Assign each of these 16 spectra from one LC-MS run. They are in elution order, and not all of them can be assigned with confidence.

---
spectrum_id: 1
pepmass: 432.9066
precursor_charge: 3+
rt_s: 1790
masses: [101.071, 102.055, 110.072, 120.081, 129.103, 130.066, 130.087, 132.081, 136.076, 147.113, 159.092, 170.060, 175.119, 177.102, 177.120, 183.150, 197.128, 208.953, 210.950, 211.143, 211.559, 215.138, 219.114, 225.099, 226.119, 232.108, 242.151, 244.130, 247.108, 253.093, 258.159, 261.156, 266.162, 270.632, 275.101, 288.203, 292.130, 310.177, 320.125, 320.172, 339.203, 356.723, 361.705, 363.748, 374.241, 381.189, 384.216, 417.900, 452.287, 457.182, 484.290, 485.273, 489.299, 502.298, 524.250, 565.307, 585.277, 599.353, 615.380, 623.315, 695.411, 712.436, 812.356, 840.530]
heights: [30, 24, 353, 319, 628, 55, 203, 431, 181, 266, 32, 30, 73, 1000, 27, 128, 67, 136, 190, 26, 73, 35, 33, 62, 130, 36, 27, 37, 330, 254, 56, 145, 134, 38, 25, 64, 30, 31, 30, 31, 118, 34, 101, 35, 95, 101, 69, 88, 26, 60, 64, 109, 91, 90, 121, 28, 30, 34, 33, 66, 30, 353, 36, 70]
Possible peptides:
* (+57.02)-FDHKPIQLNK [medium, 65%]
* FD(+57.02)HKPIQLNK [very low, 5%]
Same sequence; the site is what is uncertain.
Measured neutral mass: 1295.698 Da
Fragment ions for the first candidate:
immonium Q: 101.071
immonium H: 110.072
immonium F: 120.081
y1-H2O: 129.103
y1-NH3: 130.087
y1: 147.113
a1: 177.102
internal-PI-CO: 183.150
internal-PI: 211.143
internal-DH-CO: 225.099
internal-IQ: 242.151
y2-NH3: 244.130
internal-DH: 253.093
y2: 261.156
internal-HK: 266.162
a2: 292.130
b2: 320.125
internal-PIQ: 339.203
y6++: 356.723
y3: 374.241
internal-DHK: 381.189
internal-PIQL: 452.287
b3: 457.182
y4-H2O: 484.290
y4-NH3: 485.273
y8++: 489.299
y4: 502.298
b4: 585.277
y5: 615.380
y6-NH3: 695.411
y6: 712.436
y7: 840.530

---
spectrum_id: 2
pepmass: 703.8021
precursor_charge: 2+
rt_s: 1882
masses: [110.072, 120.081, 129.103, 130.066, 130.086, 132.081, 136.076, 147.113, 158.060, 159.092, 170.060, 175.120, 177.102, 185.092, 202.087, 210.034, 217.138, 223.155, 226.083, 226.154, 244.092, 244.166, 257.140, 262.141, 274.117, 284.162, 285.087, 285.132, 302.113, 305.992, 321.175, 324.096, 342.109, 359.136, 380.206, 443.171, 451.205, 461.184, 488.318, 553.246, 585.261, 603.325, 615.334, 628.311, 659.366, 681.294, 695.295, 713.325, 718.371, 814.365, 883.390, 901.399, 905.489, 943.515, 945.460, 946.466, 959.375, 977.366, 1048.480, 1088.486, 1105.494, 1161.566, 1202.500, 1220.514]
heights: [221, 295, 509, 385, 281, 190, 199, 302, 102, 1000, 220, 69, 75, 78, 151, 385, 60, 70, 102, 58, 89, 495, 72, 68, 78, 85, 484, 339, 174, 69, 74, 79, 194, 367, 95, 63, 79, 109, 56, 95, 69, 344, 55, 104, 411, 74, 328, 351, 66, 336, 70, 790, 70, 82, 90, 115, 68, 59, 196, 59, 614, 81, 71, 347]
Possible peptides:
* WDGFSTGAH(+57.02)EDK [medium, 65%]
* WDGFSTGAHE(+57.02)DK [very low, 10%]
Same sequence; the site is what is uncertain.
Measured neutral mass: 1405.590 Da
Fragment ions for the first candidate:
immonium H: 110.072
immonium F: 120.081
y1-H2O: 129.103
y1-NH3: 130.086
y1: 147.113
immonium W: 159.092
y2: 262.141
a2: 274.117
b2: 302.113
b3: 359.136
y8++: 451.205
y10++: 553.246
y4: 585.261
prec-NH3++: 695.295
y6: 713.325
y7: 814.365
y8-H2O: 883.390
y8: 901.399
y9: 1048.480
y10: 1105.494
y11-H2O: 1202.500
y11: 1220.514

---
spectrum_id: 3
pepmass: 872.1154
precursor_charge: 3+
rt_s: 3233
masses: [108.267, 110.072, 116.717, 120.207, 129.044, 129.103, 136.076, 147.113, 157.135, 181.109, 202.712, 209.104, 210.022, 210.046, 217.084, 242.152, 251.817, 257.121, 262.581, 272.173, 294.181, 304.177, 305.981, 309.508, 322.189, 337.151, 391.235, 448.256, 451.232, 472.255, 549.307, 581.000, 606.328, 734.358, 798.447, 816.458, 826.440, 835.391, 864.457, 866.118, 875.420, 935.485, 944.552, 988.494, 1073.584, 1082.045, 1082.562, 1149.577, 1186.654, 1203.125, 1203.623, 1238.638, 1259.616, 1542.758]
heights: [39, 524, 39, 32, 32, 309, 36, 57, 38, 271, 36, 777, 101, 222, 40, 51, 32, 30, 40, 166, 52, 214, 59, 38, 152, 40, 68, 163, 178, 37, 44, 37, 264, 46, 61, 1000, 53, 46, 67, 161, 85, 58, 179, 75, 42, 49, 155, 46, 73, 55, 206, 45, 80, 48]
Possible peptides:
* HALEGKDIATDEFNQKPIGTGPFK selected as M+1 [high, 99%]
Molecular formula: C117H181N31O37
Protein match: ABC-type transport system, oligopeptide-family extracellular solute-binding protein (oppA, Q18A51)
Measured neutral mass: 2613.324 Da (M+1 peak)
Stretches of unproven order: G5-I8, T10-F13, N14-Q15, P17-I18
Fragment ions:
immonium H: 110.072
y1-H2O: 129.103
y1: 147.113
a2: 181.109
b2: 209.104
internal-TD: 217.084
y2: 294.181
b3-H2O: 304.177
b3: 322.189
y3: 391.235
y4: 448.256
b4: 451.232
y5: 549.307
y6: 606.328
b7-NH3: 734.358
y8-H2O: 798.447
y8: 816.458
b15++: 835.391
b8: 864.457
prec-NH3+++: 866.118
b9: 935.485
y9: 944.552
y20++: 1082.045
y11: 1186.654
y22++: 1203.125
y22++ isotope: 1203.623
y23++: 1238.638

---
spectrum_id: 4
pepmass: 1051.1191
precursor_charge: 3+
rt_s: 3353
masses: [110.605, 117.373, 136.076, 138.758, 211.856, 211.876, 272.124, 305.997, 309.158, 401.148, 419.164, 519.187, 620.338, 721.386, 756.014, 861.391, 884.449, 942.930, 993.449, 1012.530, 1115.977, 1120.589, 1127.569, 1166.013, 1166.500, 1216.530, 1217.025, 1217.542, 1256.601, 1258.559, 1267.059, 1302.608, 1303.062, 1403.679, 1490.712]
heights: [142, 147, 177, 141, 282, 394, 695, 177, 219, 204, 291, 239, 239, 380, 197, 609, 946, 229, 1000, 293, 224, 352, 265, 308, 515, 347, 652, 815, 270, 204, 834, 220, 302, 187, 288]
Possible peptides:
* VDGM(+15.99)QATTTEN(+0.98)TYC(+57.02)ASFEDKYTSGITSR selected as M+1 [fairly high, 90%]
Molecular formula: C130H200N34O53S2
Protein match: DUF1540 domain-containing protein (CD630_23750, Q185P6)
Measured neutral mass: 3150.335 Da (M+1 peak)
Stretches of unproven order: V1-G3, Q5-A6, T9-N11, C14-A15, S23-R28
Fragment ions:
immonium Y: 136.076
b3: 272.124
b4-H2O: 401.148
b4: 419.164
y6: 620.338
y7: 721.386
y15++: 861.391
y8: 884.449
y16++: 942.930
y17++: 993.449
y9: 1012.530
y10: 1127.569
y20++: 1166.013
y21++: 1216.530
y21++ isotope: 1217.025
y11: 1256.601
y22-NH3++: 1258.559
y22++: 1267.059
y12: 1403.679
y13: 1490.712

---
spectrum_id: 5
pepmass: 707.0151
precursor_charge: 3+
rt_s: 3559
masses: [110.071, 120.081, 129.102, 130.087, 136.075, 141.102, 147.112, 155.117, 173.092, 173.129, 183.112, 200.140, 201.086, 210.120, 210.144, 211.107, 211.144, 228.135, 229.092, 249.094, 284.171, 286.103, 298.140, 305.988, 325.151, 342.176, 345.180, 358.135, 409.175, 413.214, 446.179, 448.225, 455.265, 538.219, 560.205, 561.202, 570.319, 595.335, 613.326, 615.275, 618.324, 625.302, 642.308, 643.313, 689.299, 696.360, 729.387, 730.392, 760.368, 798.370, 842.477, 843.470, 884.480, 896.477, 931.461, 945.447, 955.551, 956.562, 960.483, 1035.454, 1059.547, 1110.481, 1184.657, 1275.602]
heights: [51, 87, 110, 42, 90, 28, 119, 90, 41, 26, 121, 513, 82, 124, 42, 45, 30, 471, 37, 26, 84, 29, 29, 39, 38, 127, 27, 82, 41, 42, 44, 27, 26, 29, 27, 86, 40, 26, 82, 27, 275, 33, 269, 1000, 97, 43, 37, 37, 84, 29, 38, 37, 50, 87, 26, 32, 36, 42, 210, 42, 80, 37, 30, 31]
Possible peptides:
* NLNIAETSDTVSIM(+15.99)TVEHK selected as M+1 [high, 99%]
Molecular formula: C88H148N24O34S
Protein match: Pyridoxal phosphate-dependent transferase (CD630_25020, Q182I8)
Measured neutral mass: 2118.023 Da (M+1 peak)
Stretches of unproven order: N1-L2, A5-S8, D9-T10, S12-I13, T15-V16
Fragment ions:
immonium H: 110.071
y1-H2O: 129.102
y1-NH3: 130.087
y1: 147.112
a2: 200.140
b2-H2O: 210.120
b2-NH3: 211.107
b2: 228.135
y2: 284.171
b3-NH3: 325.151
b3: 342.176
y3: 413.214
b4: 455.265
y5: 613.326
y6: 760.368
y8-CH4SO: 896.477
y8: 960.483
y9: 1059.547
y11: 1275.602

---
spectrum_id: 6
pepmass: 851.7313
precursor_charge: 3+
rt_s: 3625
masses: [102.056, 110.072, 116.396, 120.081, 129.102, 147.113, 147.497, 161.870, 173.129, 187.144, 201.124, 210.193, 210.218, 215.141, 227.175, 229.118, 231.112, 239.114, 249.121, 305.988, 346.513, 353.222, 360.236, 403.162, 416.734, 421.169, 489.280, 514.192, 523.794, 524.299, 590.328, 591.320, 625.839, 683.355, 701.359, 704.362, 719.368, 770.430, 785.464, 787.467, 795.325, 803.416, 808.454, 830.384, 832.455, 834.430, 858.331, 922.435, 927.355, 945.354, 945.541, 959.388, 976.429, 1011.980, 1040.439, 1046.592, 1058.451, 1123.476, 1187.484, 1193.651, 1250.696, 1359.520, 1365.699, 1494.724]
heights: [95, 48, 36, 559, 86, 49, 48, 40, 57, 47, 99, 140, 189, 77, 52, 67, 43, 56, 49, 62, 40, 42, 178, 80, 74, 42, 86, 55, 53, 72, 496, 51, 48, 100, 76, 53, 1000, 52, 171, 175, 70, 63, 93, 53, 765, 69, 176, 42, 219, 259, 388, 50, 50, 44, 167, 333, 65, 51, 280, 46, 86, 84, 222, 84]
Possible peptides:
* VETHM(+15.99)DESIEN(+0.98)GFTLIETEGRK selected as M+1 [fairly high, 90%]
Molecular formula: C107H170N28O42S
Protein match: endopeptidase La (CD630_05640, Q189A7)
Measured neutral mass: 2552.172 Da (M+1 peak)
Stretches of unproven order: V1-E2, T3-E7, G20-R21
Fragment ions:
immonium E: 102.056
immonium H: 110.072
immonium F: 120.081
y1-H2O: 129.102
y1: 147.113
internal-TL-CO: 187.144
a2: 201.124
internal-TL: 215.141
internal-LI: 227.175
b2: 229.118
internal-FT-H2O: 231.112
internal-TH: 239.114
internal-FT: 249.121
y3: 360.236
y7++: 416.734
internal-N(+0.98)GFT: 421.169
y4: 489.280
y9++: 523.794
y9++ isotope: 524.299
y5: 590.328
y11++: 625.839
y12++: 683.355
y6-H2O: 701.359
y6: 719.368
b14-H2O++: 795.325
y7: 832.455
b7: 858.331
b8-H2O: 927.355
b8: 945.354
y8: 945.541
b9-H2O: 1040.439
y9: 1046.592
b9: 1058.451
b10: 1187.484
y10: 1193.651
y11: 1250.696
b12: 1359.520
y12: 1365.699
y13: 1494.724

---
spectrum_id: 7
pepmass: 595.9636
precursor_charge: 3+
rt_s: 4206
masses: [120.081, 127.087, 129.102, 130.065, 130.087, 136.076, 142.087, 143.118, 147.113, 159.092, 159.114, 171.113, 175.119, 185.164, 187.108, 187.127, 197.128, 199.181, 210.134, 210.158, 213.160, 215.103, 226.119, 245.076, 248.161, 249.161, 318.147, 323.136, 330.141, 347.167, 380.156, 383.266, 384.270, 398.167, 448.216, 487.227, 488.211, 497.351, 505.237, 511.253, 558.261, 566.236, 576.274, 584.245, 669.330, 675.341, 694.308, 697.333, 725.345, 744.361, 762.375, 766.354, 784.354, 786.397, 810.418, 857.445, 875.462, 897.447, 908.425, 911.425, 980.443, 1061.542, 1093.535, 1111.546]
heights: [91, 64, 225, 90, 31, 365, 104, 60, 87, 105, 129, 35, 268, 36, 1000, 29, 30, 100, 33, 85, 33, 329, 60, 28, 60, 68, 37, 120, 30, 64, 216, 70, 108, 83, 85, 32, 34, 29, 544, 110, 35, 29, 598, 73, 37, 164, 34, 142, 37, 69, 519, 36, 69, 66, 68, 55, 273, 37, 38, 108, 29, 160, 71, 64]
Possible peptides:
* DVIGD(-18.01)DKWLSVAGTGDR [low, 40%]
* DVIGDD(-18.01)KWLSVAGTGDR [low, 40%]
Same sequence; the site is what is uncertain.
Protein match: Peroxiredoxin (cotE, Q18BV5)
Measured neutral mass: 1784.869 Da
Fragment ions for the first candidate:
internal-IG-CO: 143.118
immonium W: 159.092
internal-IG: 171.113
y1: 175.119
internal-VI-CO: 185.164
a2: 187.108
internal-VI: 213.160
b2: 215.103
y3-NH3: 330.141
y3: 347.167
internal-GD(-18.01)DK: 398.167
y4: 448.216
y5-H2O: 487.227
y5-NH3: 488.211
y5: 505.237
y6-H2O: 558.261
y6: 576.274
y7: 675.341
b7: 725.345
y8-H2O: 744.361
y8: 762.375
y15++: 786.397
y9-H2O: 857.445
y9: 875.462
b8: 911.425
y10: 1061.542
b10-H2O: 1093.535
b10: 1111.546

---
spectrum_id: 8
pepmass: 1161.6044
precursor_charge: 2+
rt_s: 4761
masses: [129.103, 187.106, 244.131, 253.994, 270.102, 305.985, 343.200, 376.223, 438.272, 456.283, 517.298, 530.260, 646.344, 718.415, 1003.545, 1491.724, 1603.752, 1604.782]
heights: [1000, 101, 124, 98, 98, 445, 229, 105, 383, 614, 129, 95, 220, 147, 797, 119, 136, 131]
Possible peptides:
* VDKIYVIEENDPFIEEQIK selected as M+1 [medium, 80%]
* VDKIYVIEEN(+0.98)DPFIEEQIK [very low, 5%]
Either deamidation, or the instrument picked a heavier isotope.
Protein match: Indolepyruvate oxidoreductase subunit IorA (iorA, Q181W5)
Measured neutral mass: 2321.194 Da (M+1 peak)
Fragment ions for the first candidate:
y1-H2O: 129.103
a2: 187.106
internal-DK: 244.131
b3: 343.200
internal-IYV: 376.223
b4-H2O: 438.272
b4: 456.283
y4: 517.298
y5: 646.344
b6: 718.415
y8: 1003.545

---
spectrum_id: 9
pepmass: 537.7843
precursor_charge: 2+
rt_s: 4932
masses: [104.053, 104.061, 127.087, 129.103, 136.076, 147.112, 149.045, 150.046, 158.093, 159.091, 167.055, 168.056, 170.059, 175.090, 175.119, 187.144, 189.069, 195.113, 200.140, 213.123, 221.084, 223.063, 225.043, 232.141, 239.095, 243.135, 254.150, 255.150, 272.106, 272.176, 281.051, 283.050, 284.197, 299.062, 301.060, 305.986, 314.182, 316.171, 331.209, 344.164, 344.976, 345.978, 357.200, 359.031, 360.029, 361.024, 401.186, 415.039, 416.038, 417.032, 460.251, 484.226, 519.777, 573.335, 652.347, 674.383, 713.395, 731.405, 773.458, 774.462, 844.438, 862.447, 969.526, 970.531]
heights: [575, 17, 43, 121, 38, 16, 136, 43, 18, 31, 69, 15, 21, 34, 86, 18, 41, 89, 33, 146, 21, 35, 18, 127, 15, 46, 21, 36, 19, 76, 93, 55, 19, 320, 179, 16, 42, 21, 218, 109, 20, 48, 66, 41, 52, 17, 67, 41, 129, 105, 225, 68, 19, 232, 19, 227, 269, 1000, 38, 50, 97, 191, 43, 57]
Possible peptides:
* (+27.99)-IAMGTLEVGR [fairly high, 85%]
Molecular formula: C45H79N13O15S
Protein match: Acyl-CoA dehydrogenase, short-chain specific (acdB, Q188I5)
Measured neutral mass: 1073.554 Da
Stretches of unproven order: I1-A2
Fragment ions:
immonium M: 104.053
y1-NH3: 158.093
y1: 175.119
internal-MG: 189.069
b2-H2O: 195.113
b2: 213.123
y2: 232.141
internal-LE: 243.135
y3-NH3: 314.182
a3: 316.171
y3: 331.209
b3: 344.164
y7-H2O++: 357.200
b4: 401.186
y4: 460.251
b5-H2O: 484.226
y5: 573.335
y6: 674.383
y7-H2O: 713.395
y7: 731.405
y8-H2O: 844.438
y8: 862.447

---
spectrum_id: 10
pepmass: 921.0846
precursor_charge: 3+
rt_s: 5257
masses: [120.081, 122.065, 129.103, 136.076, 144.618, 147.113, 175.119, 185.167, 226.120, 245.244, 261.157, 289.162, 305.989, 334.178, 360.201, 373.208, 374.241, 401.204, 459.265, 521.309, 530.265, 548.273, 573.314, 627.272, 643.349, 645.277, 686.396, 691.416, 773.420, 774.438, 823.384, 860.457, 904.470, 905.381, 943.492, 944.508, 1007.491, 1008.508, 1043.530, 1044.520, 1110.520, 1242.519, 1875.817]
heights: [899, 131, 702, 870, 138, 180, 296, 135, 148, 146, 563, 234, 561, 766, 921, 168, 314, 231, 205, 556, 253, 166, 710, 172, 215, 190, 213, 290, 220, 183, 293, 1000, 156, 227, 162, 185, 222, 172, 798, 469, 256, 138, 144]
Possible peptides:
* IGYIVAN(+0.98)GQMDDFDDVM(+15.99)SSLNVANR [fairly high, 85%]
Molecular formula: C116H181N31O43S2
Protein match: Aminotransferase (CD630_28280, Q183R4)
Measured neutral mass: 2760.232 Da
Stretches of unproven order: I1-Y3, I4-V16
Fragment ions:
immonium F: 120.081
immonium Y: 136.076
y1: 175.119
y2: 289.162
b3: 334.178
y3: 360.201
y4: 459.265
y5: 573.314
y6: 686.396
y7: 773.420
y8: 860.457
y9-CH4SO: 943.492
y9: 1007.491

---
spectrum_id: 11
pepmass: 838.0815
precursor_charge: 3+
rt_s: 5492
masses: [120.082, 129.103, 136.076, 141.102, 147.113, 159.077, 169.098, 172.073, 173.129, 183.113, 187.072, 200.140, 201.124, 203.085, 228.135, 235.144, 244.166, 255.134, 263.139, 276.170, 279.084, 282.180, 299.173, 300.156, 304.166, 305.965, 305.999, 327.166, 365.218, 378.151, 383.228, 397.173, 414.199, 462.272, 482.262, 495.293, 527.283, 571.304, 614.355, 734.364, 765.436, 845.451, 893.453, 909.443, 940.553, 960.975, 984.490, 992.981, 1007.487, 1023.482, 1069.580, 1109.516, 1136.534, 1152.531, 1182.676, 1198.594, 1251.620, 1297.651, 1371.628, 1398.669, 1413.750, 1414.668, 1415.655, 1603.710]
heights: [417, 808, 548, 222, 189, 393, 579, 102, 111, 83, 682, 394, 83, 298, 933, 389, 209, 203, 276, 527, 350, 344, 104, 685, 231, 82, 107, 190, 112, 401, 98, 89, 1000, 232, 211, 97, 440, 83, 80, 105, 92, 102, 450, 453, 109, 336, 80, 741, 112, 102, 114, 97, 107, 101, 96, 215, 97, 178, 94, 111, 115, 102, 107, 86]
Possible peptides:
* DALNIPALTGMYVENPGADM(+15.99)FKK selected as M+1 [medium, 65%]
* DALNIPALTGM(+15.99)YVENPGADMFKK selected as M+1 [very low, 35%]
Same sequence; the site is what is uncertain.
Protein match: Glycine reductase complex component B gamma subunit (Selenocysteine) (grdB, Q185M3)
Measured neutral mass: 2511.223 Da (M+1 peak)
Fragment ions for the first candidate:
immonium F: 120.082
y1-H2O: 129.103
immonium Y: 136.076
y1: 147.113
a2: 159.077
b2: 187.072
internal-IPA: 282.180
internal-ALN: 299.173
b3: 300.156
internal-PALT: 383.228
b4-NH3: 397.173
b4: 414.199
b5: 527.283
y8-CH4SO: 845.451
y8: 909.443
y18-CH4SO++: 960.975
y18++: 992.981
y10: 1152.531
y22++: 1198.594
y12: 1414.668

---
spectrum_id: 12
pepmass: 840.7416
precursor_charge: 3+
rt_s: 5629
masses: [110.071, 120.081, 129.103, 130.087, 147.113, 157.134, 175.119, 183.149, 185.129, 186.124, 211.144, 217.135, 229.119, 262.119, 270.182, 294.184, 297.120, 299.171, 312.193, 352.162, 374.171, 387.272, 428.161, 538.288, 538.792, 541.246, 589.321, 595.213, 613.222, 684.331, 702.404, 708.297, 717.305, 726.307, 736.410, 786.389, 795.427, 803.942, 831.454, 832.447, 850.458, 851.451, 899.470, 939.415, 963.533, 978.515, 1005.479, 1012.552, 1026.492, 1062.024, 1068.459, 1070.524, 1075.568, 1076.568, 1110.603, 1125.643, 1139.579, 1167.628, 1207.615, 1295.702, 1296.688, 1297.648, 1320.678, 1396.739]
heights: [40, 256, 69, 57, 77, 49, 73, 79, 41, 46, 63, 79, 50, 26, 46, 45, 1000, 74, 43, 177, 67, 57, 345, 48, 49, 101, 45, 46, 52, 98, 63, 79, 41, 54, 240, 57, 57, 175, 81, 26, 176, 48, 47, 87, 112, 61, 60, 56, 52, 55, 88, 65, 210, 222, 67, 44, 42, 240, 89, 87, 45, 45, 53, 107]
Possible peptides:
* N(+0.98)GHSESINVEFNNPFELDDLVK selected as M+2 [fairly high, 90%]
Molecular formula: C110H164N28O40
Protein match: Aspartate-semialdehyde dehydrogenase (asd, Q17ZW9)
Measured neutral mass: 2519.203 Da (M+2 peak)
Stretches of unproven order: N1-S6, N8-V9, F11-N13, D18-V21
Fragment ions:
immonium H: 110.071
immonium F: 120.081
y1-H2O: 129.103
y1-NH3: 130.087
y1: 147.113
internal-PFE: 374.171
y9++: 538.288
y9++ isotope: 538.792
y5: 589.321
b6-H2O: 595.213
b6: 613.222
y6: 702.404
b7-H2O: 708.297
b7: 726.307
y7: 831.454
b9: 939.415
y8: 978.515
b10: 1068.459
y9: 1075.568
y9 isotope: 1076.568

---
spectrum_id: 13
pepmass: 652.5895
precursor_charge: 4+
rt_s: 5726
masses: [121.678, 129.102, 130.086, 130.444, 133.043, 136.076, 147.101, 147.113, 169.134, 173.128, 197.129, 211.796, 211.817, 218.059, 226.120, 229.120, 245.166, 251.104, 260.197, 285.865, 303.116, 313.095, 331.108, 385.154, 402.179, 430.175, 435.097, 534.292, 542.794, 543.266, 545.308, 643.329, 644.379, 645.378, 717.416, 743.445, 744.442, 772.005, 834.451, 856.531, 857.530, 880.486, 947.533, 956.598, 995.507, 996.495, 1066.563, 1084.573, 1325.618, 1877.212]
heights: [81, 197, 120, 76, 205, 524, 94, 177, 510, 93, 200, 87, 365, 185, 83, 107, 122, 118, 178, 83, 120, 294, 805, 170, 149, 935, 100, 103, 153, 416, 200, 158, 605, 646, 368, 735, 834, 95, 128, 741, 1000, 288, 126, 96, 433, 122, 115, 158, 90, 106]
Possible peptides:
* EKHLFGSAITPVGC(+57.02)LDYTENILK selected as M+2 [fairly high, 90%]
Molecular formula: C117H185N29O36S
Protein match: ATP/GTP-binding protein (CD630_32980, Q180E2)
Measured neutral mass: 2606.329 Da (M+2 peak)
Stretches of unproven order: E1-T10, P11-L15, T18-I21
Fragment ions:
y1-H2O: 129.102
y1-NH3: 130.086
immonium C(cam): 133.043
immonium Y: 136.076
y1: 147.113
y2: 260.197
b10++: 542.794
y6: 717.416
y7: 880.486
y8: 995.507
b10-H2O: 1066.563
b10: 1084.573

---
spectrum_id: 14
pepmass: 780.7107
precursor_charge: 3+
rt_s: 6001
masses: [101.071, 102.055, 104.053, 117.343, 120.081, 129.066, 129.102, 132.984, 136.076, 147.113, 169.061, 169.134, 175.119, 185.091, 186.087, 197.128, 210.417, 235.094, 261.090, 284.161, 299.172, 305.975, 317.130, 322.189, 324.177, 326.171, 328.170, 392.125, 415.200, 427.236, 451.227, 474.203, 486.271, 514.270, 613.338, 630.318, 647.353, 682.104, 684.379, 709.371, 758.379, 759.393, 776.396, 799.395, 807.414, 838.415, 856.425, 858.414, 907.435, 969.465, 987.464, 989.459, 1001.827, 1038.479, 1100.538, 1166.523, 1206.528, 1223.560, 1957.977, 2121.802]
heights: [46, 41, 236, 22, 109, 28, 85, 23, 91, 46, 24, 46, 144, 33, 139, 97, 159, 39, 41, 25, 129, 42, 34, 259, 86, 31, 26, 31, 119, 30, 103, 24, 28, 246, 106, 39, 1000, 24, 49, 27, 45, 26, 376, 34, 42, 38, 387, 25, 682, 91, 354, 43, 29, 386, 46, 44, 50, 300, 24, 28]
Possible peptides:
* SPVMVVADGM(+15.99)IGQMMEPVEFR selected as M+1 [fairly high, 90%]
Molecular formula: C100H163N25O31S4
Protein match: Ferredoxin/flavodoxin oxidoreductase,alpha subunit (CD630_01160, Q18CK8)
Measured neutral mass: 2339.110 Da (M+1 peak)
Stretches of unproven order: S1-P2, M10-I11, P17-V18
Fragment ions:
immonium Q: 101.071
immonium E: 102.055
immonium M: 104.053
immonium F: 120.081
internal-PV-CO: 169.134
y1: 175.119
b2: 185.091
internal-GQ: 186.087
internal-PV: 197.128
internal-ME: 261.090
b3: 284.161
internal-IGQ: 299.172
internal-GQM: 317.130
y2: 322.189
y5++: 324.177
internal-EPV: 326.171
internal-PVM: 328.170
b4: 415.200
internal-PVMV: 427.236
y3: 451.227
b5: 514.270
b6: 613.338
y5-NH3: 630.318
y5: 647.353
b7: 684.379
y6-H2O: 758.379
y6: 776.396
b8: 799.395
b9-H2O: 838.415
b9: 856.425
y7: 907.435
y8: 1038.479
y9: 1166.523
y10-NH3: 1206.528
y10: 1223.560

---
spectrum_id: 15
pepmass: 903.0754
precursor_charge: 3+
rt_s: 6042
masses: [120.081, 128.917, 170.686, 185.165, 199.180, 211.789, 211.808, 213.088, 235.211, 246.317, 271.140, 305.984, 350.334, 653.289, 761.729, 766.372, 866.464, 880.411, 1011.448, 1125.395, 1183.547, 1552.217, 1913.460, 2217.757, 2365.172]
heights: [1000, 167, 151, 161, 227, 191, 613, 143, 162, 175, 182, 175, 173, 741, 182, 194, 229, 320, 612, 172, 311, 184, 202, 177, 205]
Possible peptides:
* GITDEEC(+57.02)LPDFFVTAMNIGYEER selected as M+1 [low, 60%]
Measured neutral mass: 2706.204 Da (M+1 peak)
Fragment ions:
immonium F: 120.081
internal-PD: 213.088
y5: 653.289
y6: 766.372
y7: 880.411
y8: 1011.448
y10: 1183.547

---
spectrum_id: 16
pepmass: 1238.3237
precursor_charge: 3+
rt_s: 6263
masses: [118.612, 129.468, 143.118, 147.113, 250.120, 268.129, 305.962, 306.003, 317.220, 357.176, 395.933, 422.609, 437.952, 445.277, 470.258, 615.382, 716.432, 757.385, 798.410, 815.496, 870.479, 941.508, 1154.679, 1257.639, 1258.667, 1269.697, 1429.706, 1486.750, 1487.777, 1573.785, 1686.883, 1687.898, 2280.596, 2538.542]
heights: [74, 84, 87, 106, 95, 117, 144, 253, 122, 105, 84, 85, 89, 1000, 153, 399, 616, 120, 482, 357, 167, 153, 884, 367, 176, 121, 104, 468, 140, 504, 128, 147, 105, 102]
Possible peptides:
* VIGIGEMGIANTTPSTAIISVISGC(+57.02)DPLEVTGIGAGLK selected as M+1 [fairly high, 90%]
Molecular formula: C161H275N41O54S2
Protein match: Nicotinate-nucleotide--dimethylbenzimidazole phosphoribosyltransferase (cobT, Q180T6)
Measured neutral mass: 3711.949 Da (M+1 peak)
Stretches of unproven order: V1-G8, N11-T13, P14-V21, G24-C25, P27-E29, G32-I33, G34-A35, G36-L37
Fragment ions:
y1: 147.113
y3: 317.220
internal-GIGE: 357.176
y5: 445.277
internal-PSTAI: 470.258
y7: 615.382
y8: 716.432
b8: 757.385
y9: 815.496
b9: 870.479
b10: 941.508
y12: 1154.679
b13: 1257.639
y13: 1269.697
y15: 1486.750
y16: 1573.785
y17: 1686.883
y17 isotope: 1687.898

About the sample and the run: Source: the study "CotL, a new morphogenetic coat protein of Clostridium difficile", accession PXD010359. Species sampled: Clostridioides difficile 630. Conditions of this sample: strain: 630; material: spores; extract: total spore proteins, urea 8 M. Proteolytic enzyme: trypsin. Spectra were acquired by HCD fragmentation; the instrument was Q Exactive HF.